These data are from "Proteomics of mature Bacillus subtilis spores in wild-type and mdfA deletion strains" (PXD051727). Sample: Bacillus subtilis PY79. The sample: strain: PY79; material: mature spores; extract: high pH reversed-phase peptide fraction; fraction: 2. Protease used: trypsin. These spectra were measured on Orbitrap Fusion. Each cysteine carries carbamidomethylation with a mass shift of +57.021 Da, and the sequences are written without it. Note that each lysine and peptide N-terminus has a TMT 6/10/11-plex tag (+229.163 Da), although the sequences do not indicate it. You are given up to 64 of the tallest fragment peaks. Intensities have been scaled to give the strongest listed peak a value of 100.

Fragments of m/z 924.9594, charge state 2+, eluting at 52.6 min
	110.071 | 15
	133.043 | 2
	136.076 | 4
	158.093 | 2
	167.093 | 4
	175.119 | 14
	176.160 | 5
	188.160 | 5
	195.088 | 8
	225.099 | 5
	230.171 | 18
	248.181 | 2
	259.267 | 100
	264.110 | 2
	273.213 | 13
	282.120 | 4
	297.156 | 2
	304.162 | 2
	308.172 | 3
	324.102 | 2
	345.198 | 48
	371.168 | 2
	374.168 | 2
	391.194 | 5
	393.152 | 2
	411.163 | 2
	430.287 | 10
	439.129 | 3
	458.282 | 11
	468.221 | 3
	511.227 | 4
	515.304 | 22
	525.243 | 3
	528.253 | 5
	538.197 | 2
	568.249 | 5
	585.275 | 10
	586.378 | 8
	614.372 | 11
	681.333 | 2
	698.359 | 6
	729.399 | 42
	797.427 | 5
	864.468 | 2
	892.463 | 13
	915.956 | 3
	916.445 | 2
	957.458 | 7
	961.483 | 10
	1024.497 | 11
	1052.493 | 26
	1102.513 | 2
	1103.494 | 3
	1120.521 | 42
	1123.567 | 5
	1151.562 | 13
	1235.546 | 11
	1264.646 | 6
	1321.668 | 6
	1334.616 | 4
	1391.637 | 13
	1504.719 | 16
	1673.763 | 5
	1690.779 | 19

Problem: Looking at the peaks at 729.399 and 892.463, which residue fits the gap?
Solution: It works out to 163.064, which fits tyrosine (Y) (residue mass 163.063).

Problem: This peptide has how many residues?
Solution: It contains 14 residues.

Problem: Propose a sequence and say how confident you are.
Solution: DLGVDYCVIGHSER
How sure: high, 99%
Next best: none

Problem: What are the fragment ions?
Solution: 110.071 is imm H; 133.043 is imm C(cam); 136.076 is imm Y; 158.093 is y1-NH3; 167.093 is int(GH-CO); 175.119 is y1; 195.088 is int(GH); 225.099 is int(HS); 230.171 is tag ion; 264.110 is int(GHS-H2O); 282.120 is int(GHS); 304.162 is y2; 308.172 is int(IGH); 324.102 is int(YC); 345.198 is b1; 374.168 is y3-NH3; 391.194 is y3; 411.163 is int(GHSE); 430.287 is a2; 439.129 is int(DYC); 458.282 is b2; 511.227 is y4-NH3; 515.304 is b3; 528.253 is y4; 538.197 is int(VDYC); 568.249 is y5-NH3; 585.275 is y5; 586.378 is a4; 614.372 is b4; 681.333 is y6-NH3; 698.359 is y6; 729.399 is b5; 797.427 is y7; 864.468 is a6; 892.463 is b6; 915.956 is parent-H2O(2+); 916.445 is parent-NH3(2+); 957.458 is y8; 1024.497 is a7; 1052.493 is b7; 1102.513 is y9-H2O; 1103.494 is y9-NH3; 1120.521 is y9; 1123.567 is a8; 1151.562 is b8; 1235.546 is y10; 1264.646 is b9; 1321.668 is b10; 1334.616 is y11; 1391.637 is y12; 1504.719 is y13

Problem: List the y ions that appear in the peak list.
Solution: y1, y2, y3, y4, y5, y6, y7, y8, y9, y10, y11, y12 and y13.